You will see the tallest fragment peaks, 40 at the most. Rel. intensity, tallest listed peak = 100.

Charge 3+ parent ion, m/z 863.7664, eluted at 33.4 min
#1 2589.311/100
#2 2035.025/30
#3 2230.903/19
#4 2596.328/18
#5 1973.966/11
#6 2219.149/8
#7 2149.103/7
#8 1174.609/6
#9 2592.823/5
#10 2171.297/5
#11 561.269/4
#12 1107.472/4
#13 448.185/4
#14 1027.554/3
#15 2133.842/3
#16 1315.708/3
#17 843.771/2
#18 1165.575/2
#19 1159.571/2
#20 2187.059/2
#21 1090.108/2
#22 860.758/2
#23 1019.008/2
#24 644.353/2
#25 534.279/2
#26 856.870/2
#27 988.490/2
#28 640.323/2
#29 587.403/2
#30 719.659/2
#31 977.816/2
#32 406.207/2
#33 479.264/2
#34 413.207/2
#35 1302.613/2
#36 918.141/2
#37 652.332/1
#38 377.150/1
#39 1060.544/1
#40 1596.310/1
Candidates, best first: none found

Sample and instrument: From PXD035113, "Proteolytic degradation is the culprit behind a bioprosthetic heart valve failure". The material is from Homo sapiens. Digestion of the proteins employed trypsin. Measured on maXis.